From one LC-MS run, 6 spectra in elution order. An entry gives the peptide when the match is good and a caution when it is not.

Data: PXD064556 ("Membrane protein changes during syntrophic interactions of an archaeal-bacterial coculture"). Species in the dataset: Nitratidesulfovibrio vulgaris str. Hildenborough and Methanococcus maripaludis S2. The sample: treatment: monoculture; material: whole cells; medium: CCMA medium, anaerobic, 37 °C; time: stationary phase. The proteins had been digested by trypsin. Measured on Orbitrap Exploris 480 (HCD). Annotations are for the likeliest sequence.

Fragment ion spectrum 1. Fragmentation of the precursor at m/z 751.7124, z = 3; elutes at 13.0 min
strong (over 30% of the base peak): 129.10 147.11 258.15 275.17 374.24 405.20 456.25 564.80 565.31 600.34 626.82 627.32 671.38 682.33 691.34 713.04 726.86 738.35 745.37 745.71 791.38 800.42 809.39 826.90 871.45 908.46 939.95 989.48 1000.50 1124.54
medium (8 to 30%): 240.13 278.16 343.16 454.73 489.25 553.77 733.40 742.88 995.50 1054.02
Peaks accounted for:
ion	m/z
y1	147.11
y2	275.17
y3	374.24
y5	600.34
y6	671.38
y7	800.42
y8	871.45
y9	1000.50
y10^2	564.80
y19^3	713.04
b6	738.35
b7	809.39
b7^2	405.20
b8	908.46
b8^2	454.73
b9	995.50
b10	1124.54
b11^2	626.82
b12^2	691.34
b13^2	726.86
b14^2	791.38
b15^2	826.90
b17^2	939.95
b18^2	989.48
y1-H2O	129.10
y2-NH3	258.15
b9-H2O^2	489.25
b10-H2O^2	553.77
b12-H2O^2	682.33
precursor-H2O^3	745.37
precursor-NH3^3	745.71
y10^2 13C	565.31
b11^2 13C	627.32
Proposed sequence: DREHSIAVSEKEAEAPEVQK isolated at M+1
Confidence in the match: 0.99
Mods: none
Backbone bonds with an ion: 14 of 19
Protein match: NYN domain-containing protein (MMP1050, Q6LYE1)
Organism: Methanococcus maripaludis
Order not shown by the fragments: R2-I6, P16-E17

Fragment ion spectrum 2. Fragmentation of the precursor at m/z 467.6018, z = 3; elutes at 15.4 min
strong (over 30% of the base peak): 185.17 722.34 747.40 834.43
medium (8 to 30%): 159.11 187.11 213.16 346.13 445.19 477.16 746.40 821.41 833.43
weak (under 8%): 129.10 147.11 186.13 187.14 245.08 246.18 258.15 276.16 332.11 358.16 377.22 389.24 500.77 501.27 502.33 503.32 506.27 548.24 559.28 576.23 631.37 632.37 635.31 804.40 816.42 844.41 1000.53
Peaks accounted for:
ion	m/z
y1	147.11
y7	747.40
y8	804.40
y10	1000.53
y10^2	500.77
y1-H2O	129.10
y2-H2O	186.13
y2-NH3	187.11
a2	187.14
y10^2 13C	501.27
Proposed sequence: TIGKPVGSDIVEGK isolated at M+1
Confidence in the match: 0.60

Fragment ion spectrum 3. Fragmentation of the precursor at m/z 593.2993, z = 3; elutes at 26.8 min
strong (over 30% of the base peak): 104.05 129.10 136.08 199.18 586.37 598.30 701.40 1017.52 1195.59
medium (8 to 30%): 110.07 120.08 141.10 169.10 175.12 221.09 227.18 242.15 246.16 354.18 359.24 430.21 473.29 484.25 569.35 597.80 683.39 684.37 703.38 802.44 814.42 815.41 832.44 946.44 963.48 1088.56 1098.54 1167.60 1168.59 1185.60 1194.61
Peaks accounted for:
ion	m/z
y1	175.12
y2	246.16
y3	359.24
y4	473.29
y5	586.37
y6	701.40
y7	832.44
y10	1017.52
y11	1088.56
y12	1185.60
b2	221.09
b10	946.44
y5-NH3	569.35
y6-H2O	683.39
y6-NH3	684.37
y7-H2O	814.42
y7-NH3	815.41
y12-H2O	1167.60
y12-NH3	1168.59
internal PA-CO	141.10
internal PA	169.10
internal PAGGA	354.18
internal GN[-17.0265]FK	430.21
imm(M)	104.05
imm(F)	120.08
imm(Y)	136.08
Proposed sequence: YGN[-17.0265]FKPAGGAMDLNLAR
Confidence in the match: 0.70

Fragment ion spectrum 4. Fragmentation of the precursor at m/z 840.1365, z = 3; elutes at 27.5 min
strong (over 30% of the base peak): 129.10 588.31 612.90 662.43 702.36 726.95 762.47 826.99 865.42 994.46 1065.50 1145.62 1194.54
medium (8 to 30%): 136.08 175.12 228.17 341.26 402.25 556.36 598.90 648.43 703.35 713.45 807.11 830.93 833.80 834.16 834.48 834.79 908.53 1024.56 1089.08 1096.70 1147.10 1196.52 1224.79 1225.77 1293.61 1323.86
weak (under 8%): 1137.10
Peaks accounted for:
ion	m/z
y1	175.12
y3	402.25
y5	588.31
y6	702.36
y7	865.42
y8	994.46
y9	1065.50
y10	1194.54
y11	1293.61
y17^2	1024.56
y18^2	1089.08
y19^2	1145.62
b2	228.17
b3	341.26
b9^2	556.36
b10	1224.79
b10^2	612.90
b11	1323.86
b11^2	662.43
b12^2	726.95
b13^2	762.47
b14^2	826.99
b15^2	908.53
y19-NH3^2	1137.10
precursor-H2O^3	833.80
imm(Y)	136.08
Proposed sequence: VKIEKRPLFLVEAEYNGENLR isolated at M+1
Confidence in the match: 0.99
Mods: none
Backbone bonds with an ion: 13 of 20
Protein match: 3-dehydroquinate synthase (aroB', Q6M1B0)
Organism: Methanococcus maripaludis
Order not shown by the fragments: V1-K2, K5-F9, G17-E18, N19-L20

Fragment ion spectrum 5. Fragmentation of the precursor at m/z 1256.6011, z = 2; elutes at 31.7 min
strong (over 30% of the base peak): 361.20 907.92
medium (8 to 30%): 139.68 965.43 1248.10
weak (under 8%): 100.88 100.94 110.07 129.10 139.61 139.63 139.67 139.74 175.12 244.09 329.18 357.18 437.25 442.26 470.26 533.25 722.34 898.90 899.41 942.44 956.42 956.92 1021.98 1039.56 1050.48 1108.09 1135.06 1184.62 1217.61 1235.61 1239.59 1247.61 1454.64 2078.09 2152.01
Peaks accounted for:
ion	m/z
y1	175.12
y2	361.20
y4	533.25
y12^2	722.34
y16^2	907.92
y17^2	965.43
y18^2	1021.98
y20^2	1135.06
b3	244.09
b4	357.18
b5	470.26
b21	2152.01
y9-NH3	1050.48
y16-H2O^2	898.90
y16-NH3^2	899.41
y17-H2O^2	956.42
y17-NH3^2	956.92
a4	329.18
a5	442.26
precursor-NH3^2	1248.10
Proposed sequence: GGEIIIN[+0.9840]GNAENYVGSAYRGDWR
Confidence in the match: 0.90
Mods: deamidation on N7
Backbone bonds with an ion: 9 of 22
Protein match: Tungsten-containing formylmethanofuran dehydrogenase 2 subunit C (fwdC, P0CW43)
Organism: Methanococcus maripaludis
Order not shown by the fragments: G1-E3, G8-E11, N12-R19, G20-D21

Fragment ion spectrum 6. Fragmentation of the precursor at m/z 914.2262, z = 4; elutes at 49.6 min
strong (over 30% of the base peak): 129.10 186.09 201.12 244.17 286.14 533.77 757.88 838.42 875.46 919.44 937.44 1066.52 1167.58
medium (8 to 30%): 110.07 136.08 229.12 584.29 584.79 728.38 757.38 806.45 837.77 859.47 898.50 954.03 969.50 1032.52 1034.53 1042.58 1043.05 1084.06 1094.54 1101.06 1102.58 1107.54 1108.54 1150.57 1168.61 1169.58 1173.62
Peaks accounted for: none
Proposed sequence: none found